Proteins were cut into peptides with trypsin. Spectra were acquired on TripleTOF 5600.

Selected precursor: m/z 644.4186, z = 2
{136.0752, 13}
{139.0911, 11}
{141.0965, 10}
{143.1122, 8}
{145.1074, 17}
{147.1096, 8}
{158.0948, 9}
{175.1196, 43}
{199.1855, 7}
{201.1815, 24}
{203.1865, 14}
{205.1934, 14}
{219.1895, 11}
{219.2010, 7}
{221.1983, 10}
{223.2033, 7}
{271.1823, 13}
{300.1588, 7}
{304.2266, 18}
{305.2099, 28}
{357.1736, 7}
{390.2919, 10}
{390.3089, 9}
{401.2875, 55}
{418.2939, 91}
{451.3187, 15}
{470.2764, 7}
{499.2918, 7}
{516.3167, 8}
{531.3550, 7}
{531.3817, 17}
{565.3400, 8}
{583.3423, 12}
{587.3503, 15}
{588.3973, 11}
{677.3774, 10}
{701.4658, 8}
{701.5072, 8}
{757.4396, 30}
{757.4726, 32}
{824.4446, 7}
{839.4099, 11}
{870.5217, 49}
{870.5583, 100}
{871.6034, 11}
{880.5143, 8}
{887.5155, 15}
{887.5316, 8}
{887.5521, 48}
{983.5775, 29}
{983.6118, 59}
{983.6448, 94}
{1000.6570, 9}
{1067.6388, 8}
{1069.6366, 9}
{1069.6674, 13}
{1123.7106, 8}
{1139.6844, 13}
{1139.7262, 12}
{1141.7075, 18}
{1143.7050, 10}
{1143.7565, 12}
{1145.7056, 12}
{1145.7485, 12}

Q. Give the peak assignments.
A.
y1-17: 158.0948
y1: 175.1196
a1: 390.3089
y3: 401.2875
b1: 418.2939
y4-17: 499.2918
y4: 516.3167
b2: 531.3817
y5: 587.3503
b3: 588.3973
b6: 887.5521

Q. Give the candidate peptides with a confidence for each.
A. (itraq8)-LLGLADLLR
Match probability: 99%

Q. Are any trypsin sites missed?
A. None present.

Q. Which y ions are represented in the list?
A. y1, y3, y4 and y5.

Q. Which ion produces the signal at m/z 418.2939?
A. m/z 418.2939 is labelled b1, which refers to the first residue (L), charge 1+.